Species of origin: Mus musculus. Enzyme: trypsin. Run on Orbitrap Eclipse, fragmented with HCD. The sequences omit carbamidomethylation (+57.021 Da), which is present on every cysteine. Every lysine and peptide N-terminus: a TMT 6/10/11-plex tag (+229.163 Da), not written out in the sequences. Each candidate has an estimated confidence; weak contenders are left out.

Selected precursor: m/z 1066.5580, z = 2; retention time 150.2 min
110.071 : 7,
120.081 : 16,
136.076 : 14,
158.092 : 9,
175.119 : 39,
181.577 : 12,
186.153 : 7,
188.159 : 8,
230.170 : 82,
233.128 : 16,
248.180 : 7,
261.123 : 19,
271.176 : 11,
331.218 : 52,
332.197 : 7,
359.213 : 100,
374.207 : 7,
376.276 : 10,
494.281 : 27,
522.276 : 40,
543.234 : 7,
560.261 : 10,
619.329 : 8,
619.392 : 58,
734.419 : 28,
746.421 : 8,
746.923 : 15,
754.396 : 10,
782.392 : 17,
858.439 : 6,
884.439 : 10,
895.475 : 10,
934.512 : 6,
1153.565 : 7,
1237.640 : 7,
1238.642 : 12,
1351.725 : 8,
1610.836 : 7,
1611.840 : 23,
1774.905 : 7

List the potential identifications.
* EYPYLSTSLDDAFLLR	0.99

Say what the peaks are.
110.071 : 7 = none,
120.081 : 16 = imm F,
136.076 : 14 = imm Y,
158.092 : 9 = y1-17,
175.119 : 39 = y1,
181.577 : 12 = none,
186.153 : 7 = none,
188.159 : 8 = none,
230.170 : 82 = intact tag,
233.128 : 16 = internal YP-28,
248.180 : 7 = none,
261.123 : 19 = internal YP,
271.176 : 11 = y2-17,
331.218 : 52 = a1,
332.197 : 7 = internal AFL,
359.213 : 100 = b1,
374.207 : 7 = internal PYL,
376.276 : 10 = none,
494.281 : 27 = a2,
522.276 : 40 = b2,
543.234 : 7 = none,
560.261 : 10 = none,
619.329 : 8 = b3,
619.392 : 58 = y5,
734.419 : 28 = y6,
746.421 : 8 = none,
746.923 : 15 = none,
754.396 : 10 = a4,
782.392 : 17 = b4,
858.439 : 6 = none,
884.439 : 10 = none,
895.475 : 10 = b5,
934.512 : 6 = none,
1153.565 : 7 = none,
1237.640 : 7 = y11,
1238.642 : 12 = none,
1351.725 : 8 = none,
1610.836 : 7 = y14,
1611.840 : 23 = none,
1774.905 : 7 = none